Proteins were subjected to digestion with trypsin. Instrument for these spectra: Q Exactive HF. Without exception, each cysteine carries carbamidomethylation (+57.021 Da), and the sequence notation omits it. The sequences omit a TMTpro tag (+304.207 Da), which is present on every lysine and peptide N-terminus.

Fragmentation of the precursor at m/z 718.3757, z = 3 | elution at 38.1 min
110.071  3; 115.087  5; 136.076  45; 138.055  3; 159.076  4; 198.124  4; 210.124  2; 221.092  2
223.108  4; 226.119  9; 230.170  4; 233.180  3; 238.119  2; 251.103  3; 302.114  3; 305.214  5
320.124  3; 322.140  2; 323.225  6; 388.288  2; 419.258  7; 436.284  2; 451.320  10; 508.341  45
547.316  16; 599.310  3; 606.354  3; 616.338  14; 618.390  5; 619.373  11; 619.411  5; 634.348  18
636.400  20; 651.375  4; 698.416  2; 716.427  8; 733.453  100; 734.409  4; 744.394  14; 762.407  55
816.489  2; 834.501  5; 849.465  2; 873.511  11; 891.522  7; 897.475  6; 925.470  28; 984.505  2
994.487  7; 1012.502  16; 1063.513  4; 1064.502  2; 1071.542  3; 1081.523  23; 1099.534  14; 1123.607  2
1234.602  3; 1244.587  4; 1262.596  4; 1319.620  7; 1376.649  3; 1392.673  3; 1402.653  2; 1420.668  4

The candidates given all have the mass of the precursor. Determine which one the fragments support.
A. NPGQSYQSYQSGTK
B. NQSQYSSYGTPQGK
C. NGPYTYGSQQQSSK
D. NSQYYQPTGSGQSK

B, i.e. NQSQYSSYGTPQGK. Counting the matched b and y ions gives 2 for A, 16 for B, 2 for C and 3 for D.

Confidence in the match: very strong
Fragment annotation: y4 (733.453) | b4 (762.407) | immonium Y (136.076) | y2 (508.341) | b5 (925.470) | b7-H2O (1081.523) | y3 (636.400) | b3 (634.348) | b2 (547.316) | b6 (1012.502) | b4-H2O (744.394) | b7 (1099.534) | b3-H2O (616.338) | y3-NH3 (619.373) | y6-H2O (873.511) | y1 (451.320) | PQ internal (226.119) | y4-NH3 (716.427) | y6 (891.522) | b1 (419.258) | b6-H2O (994.487) | b9 (1319.620) | a5 (897.475) | y3-H2O (618.390) | y5 (834.501) | cleaved tag (305.214) | b8 (1262.596) | YS-CO internal (223.108) | b10 (1420.668) | a4 (734.409) | b8-H2O (1244.587) | GT internal (159.076) | PQ-CO internal (198.124) | YS internal (251.103) | a8 (1234.602) | a10 (1392.673) | a3 (606.354) | a7 (1071.542) | YG internal (221.092) | y5-H2O (816.489) | a6 (984.505) | y8-H2O (1123.607) | b10-H2O (1402.653) | YGT internal (322.140)